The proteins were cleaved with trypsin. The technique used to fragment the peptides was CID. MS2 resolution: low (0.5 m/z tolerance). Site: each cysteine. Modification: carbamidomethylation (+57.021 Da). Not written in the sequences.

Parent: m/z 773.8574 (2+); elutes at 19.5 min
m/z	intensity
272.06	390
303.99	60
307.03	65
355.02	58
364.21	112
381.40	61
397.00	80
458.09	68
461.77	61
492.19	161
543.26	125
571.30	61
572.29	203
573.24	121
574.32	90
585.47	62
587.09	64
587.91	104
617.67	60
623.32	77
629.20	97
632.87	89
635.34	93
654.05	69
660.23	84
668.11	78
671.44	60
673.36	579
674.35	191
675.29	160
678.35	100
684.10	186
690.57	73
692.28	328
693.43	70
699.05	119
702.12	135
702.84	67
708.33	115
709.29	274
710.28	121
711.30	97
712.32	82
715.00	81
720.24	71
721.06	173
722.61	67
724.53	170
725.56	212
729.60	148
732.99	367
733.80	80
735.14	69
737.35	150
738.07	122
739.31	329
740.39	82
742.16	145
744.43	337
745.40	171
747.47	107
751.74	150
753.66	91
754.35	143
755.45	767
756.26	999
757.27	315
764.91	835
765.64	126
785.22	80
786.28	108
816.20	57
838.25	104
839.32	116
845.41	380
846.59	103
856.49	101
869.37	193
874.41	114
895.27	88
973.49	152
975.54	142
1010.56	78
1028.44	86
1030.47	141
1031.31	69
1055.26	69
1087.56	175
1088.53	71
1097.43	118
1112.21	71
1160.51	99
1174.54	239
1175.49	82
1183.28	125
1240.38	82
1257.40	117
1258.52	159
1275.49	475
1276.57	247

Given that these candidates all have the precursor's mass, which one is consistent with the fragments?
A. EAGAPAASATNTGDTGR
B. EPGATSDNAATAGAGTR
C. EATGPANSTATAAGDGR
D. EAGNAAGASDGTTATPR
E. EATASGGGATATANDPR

(E)
Totals of matched b and y ions: 3 for A, 4 for B, 3 for C, 9 for D and 18 for E.

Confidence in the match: 0.99
Fragment matches: 272.06 y2, 355.02 b4-H2O, 572.29 y5, 587.91 y13(2+), 623.32 y14(2+), 673.36 y6, 674.35 y6 iso1, 744.43 y7, 745.40 y7 iso1, 764.91 p-H2O(2+), 845.41 y8, 846.59 y8 iso1, 874.41 b11, 973.49 y10, 975.54 b12, 1028.44 b13-H2O, 1030.47 y11, 1031.31 y11 iso1, 1087.56 y12, 1088.53 y12 iso1, 1160.51 b14, 1174.54 y13, 1175.49 y13 iso1, 1258.52 b15-NH3, 1275.49 b15, 1276.57 b15 iso1